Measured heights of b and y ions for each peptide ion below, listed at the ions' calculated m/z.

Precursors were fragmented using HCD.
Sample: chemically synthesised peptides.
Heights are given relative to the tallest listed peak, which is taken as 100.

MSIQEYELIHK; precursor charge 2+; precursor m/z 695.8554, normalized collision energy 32
<peaks>
284.172 100 y2
931.488 93 y7
802.446 67 y6
1059.547 62 y8
219.080 54 b2
147.113 36 y1
397.256 28 y3
510.340 24 y4
1172.631 24 y9
639.382 19 y5
586.819 17 y9 2+
1259.663 16 y10
630.335 14 y10 2+
332.164 11 b3
530.277 10 y8 2+
589.265 9 b5
460.222 7 b4
</peaks>

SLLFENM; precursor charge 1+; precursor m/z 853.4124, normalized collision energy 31
<peaks>
314.207 100 b3
201.123 81 b2
264.101 45 y2
461.276 13 b4
150.058 12 y1
590.318 10 b5
540.212 8 y4
393.144 6 y3
</peaks>

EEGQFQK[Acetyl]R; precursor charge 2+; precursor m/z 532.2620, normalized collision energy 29
<peaks>
620.352 100 y4
805.432 66 y6
473.283 57 y3
345.224 38 y2
175.119 27 y1
259.092 11 b2
748.410 11 y5
310.679 3 y4 2+
403.219 2 y6 2+
</peaks>

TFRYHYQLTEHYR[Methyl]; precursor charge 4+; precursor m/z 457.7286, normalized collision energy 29
<peaks>
352.198 100 y2
498.738 73 b7 2+
489.257 65 y3
245.132 61 y3 2+
705.347 53 b5
249.123 47 b2
719.347 47 y5
189.135 37 y1
832.431 35 y6
576.286 33 y12 3+
555.280 32 b8 2+
562.280 32 y8 2+
618.299 30 y4
405.224 22 b3
416.719 19 y6 2+
434.709 19 b6 2+
480.749 14 y7 2+
447.219 13 b10 3+
605.804 8 b9 2+
670.325 8 b10 2+
375.189 5 y8 3+
630.810 5 y9 2+
360.177 4 y5 2+
420.876 4 y9 3+
</peaks>

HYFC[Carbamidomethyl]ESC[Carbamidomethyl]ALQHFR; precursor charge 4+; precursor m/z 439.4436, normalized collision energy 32
<peaks>
301.130 100 b2
587.305 90 y4
459.246 85 y3
466.232 64 y7 2+
700.389 63 y5
448.198 58 b3
771.426 55 y6
322.187 53 y2
509.748 43 y8 2+
386.217 39 y6 2+
608.229 36 b4
175.119 33 y1
350.698 18 y5 2+
737.271 17 b5
931.457 10 y7
230.127 7 y3 2+
574.269 6 y9 2+
294.156 5 y4 2+
</peaks>

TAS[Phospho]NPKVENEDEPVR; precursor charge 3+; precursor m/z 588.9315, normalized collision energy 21
<peaks>
796.851 100 y13 2+
615.310 55 y5
656.331 51 y11 2+
173.092 43 b2
371.240 34 y3
500.283 25 y4
575.742 22 b10 2+
633.256 19 b11 2+
744.352 18 y6
713.352 16 y12 2+
858.395 15 y7
454.200 13 b8 2+
429.701 10 y7 2+
907.392 9 b8
494.223 8 y8 2+
511.221 8 b9 2+
697.777 8 b12 2+
832.370 7 y14 2+
454.133 6 b4
340.090 5 b3
1021.435 5 b9
175.119 4 y1
186.124 4 y3 2+
308.158 4 y5 2+
543.757 4 y9 2+
679.281 4 b6
778.349 4 b7
607.804 3 y10 2+
1086.506 3 y9
</peaks>

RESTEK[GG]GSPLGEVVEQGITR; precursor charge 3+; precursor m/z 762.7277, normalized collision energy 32
<peaks>
1087.574 100 y10
802.442 94 y7
703.373 57 y6
989.465 50 b8
901.510 46 y8
603.273 32 b5
1297.711 32 y12
649.359 31 y12 2+
574.331 29 y5
693.336 26 b12 2+
1030.553 22 y9
600.304 20 b10 2+
446.272 19 y4
1200.658 16 y11
742.871 15 b13 2+
902.433 14 b7
845.411 12 b6
175.119 8 y1
543.762 8 b9 2+
373.183 7 b3
474.231 7 b4
495.236 7 b8 2+
628.815 7 b11 2+
1385.666 7 b12
276.167 6 y2
286.151 5 b2
1199.601 5 b10
792.405 4 b14 2+
1256.623 4 b11
389.251 3 y3
423.209 3 b6 2+
1441.765 3 y14
</peaks>

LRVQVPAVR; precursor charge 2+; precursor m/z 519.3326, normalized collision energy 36
<peaks>
768.473 100 y7
175.119 99 y1
764.478 68 b7
442.277 66 y4
596.388 57 b5
669.404 47 y6
863.546 38 b8
541.346 31 y5
270.192 21 b2
497.319 19 b4
347.224 17 b6 2+
462.791 12 y8 2+
369.261 7 b3
382.742 5 b7 2+
274.187 3 y2
335.206 2 y6 2+
345.224 2 y3
249.163 1 b4 2+
</peaks>

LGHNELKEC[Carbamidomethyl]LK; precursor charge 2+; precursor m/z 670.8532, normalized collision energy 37
<peaks>
308.172 100 b3
1033.535 94 y8
585.800 81 y9 2+
420.228 70 y3
549.270 70 y4
147.113 66 y1
614.311 65 y10 2+
551.257 58 b5
677.365 53 y5
790.449 47 y6
919.492 41 y7
664.341 39 b6
260.197 38 y2
422.215 25 b4
541.258 14 b9 2+
517.271 10 y8 2+
1081.510 10 b9
792.436 9 b7
921.479 8 b8
461.243 6 b8 2+
171.113 5 b2
1227.615 4 y10
597.800 3 b10 2+
1170.594 3 y9
1194.594 3 b10
396.722 2 b7 2+
</peaks>

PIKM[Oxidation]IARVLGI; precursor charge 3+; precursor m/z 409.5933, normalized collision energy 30
<peaks>
413.752 100 b7 2+
132.102 98 y1
189.123 82 y2
548.339 80 b10 2+
463.286 61 b8 2+
628.414 40 y6
211.144 34 b2
519.828 33 b9 2+
557.377 32 y5
339.239 19 b3
741.498 19 y7
508.818 18 y9 2+
888.534 9 y8
565.360 8 y10 2+
486.274 6 b4
925.565 5 b8
</peaks>

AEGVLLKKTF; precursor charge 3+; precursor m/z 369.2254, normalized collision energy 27
<peaks>
453.295 100 y8 2+
517.816 52 y9 2+
375.250 42 y6 2+
523.324 39 y4
636.408 38 y5
749.492 37 y6
201.087 24 b2
166.086 20 y1
395.229 19 y3
267.134 14 y2
424.784 11 y7 2+
318.708 6 y5 2+
357.177 3 b4
258.108 2 b3
848.560 2 y7
905.582 1 y8
</peaks>

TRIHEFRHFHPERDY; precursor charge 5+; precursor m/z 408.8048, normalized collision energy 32
<peaks>
340.156 100 y5 2+
582.252 61 y4
679.305 50 y5
539.289 41 b8 2+
470.759 36 b7 2+
612.823 29 b9 2+
258.156 20 b2
453.209 20 y3
182.081 15 y1
508.299 10 b4
637.342 9 b5
511.573 8 y11 3+
254.653 7 b4 2+
319.174 7 b5 2+
359.862 7 b8 3+
371.240 6 b3
454.571 5 b10 3+
940.511 4 b7
314.175 3 b7 3+
468.558 3 y10 3+
557.259 3 y12 3+
297.108 2 y2
702.334 2 y10 2+
529.936 1 b12 3+
620.312 1 b14 3+
766.855 1 y11 2+
784.410 1 b6
816.363 1 y6
</peaks>

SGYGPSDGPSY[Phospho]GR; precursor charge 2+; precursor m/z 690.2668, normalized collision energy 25
<peaks>
536.708 100 y10 2+
508.198 74 y9 2+
716.276 53 y6
618.240 47 y11 2+
1015.388 37 y9
1072.410 28 y10
659.255 22 y5
365.146 16 b4
831.303 16 y7
664.257 11 b7
918.335 10 y8
308.124 8 b3
646.751 8 y12 2+
232.140 7 y2
549.230 5 b6
175.119 3 y1
475.170 2 y3
721.279 2 b8
462.198 1 b5
562.202 1 y4
</peaks>